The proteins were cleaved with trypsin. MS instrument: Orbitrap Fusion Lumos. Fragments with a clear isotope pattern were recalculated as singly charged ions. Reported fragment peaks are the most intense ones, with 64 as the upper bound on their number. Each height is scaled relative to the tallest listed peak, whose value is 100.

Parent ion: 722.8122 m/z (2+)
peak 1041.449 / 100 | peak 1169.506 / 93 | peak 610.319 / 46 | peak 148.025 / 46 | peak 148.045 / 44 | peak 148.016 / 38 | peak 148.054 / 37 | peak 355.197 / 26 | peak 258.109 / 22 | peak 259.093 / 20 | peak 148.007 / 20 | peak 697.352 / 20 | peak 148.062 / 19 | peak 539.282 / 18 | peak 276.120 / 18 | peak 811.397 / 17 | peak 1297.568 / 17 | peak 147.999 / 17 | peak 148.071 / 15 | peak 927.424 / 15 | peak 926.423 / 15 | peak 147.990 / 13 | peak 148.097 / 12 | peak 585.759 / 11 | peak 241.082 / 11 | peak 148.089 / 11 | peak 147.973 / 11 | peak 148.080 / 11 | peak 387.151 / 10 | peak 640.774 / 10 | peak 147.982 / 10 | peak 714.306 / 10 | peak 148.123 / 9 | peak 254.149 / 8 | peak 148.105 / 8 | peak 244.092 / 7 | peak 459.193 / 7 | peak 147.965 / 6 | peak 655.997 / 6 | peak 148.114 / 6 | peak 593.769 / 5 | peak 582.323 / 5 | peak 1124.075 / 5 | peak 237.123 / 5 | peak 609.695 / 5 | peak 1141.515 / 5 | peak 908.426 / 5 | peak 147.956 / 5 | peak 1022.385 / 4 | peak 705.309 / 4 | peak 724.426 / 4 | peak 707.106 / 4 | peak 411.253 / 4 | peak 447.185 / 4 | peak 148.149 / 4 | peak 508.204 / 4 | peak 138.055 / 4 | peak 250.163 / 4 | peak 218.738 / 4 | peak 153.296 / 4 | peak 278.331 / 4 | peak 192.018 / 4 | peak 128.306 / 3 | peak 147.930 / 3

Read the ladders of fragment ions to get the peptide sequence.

Precursor m/z 722.8122, charge 2+, neutral mass 1443.610 Da.

Take a proton (1.007) as the start and read the b series from the N-terminus:
b2 254.149: +253.142 = a gap, perhaps P + R
b3 355.197: +101.048 = T
b5 539.282: +184.085 = a gap, perhaps P + S
b6 610.319: +71.037 = A
b7 697.352: +87.033 = S
b8 811.397: +114.045 = N
b9 926.423: +115.026 = D
b10 1041.449: +115.026 = D
b11 1169.506: +128.057 = Q
b12 1297.568: +128.062 = Q
MH+ minus water minus the last b ion: 129.04 = E

Sequence with mass gaps: [gap 253.142]T[gap 184.085]ASNDDQQE.

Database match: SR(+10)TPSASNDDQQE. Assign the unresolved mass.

253.142 Da is SR(+10), whose residues add up to 253.141.
184.085 Da is PS, whose residues add up to 184.085.
Total: 1443.610 Da calculated, 1443.610 Da from the precursor.

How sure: high, 99%
Peak annotations: 148.062 y1, 237.123 b2-NH3, 244.092 internal DQ, 254.149 b2, 258.109 y2-H2O, 259.093 y2-NH3, 276.120 y2, 355.197 b3, 387.151 y3-NH3, 539.282 b5, 582.323 a6, 610.319 b6, 640.774 b12-NH3^2+, 697.352 b7, 714.306 precursor-NH3^2+, 811.397 b8, 926.423 b9, 927.424 b9 iso1, 1041.449 b10, 1141.515 a11, 1169.506 b11, 1297.568 b12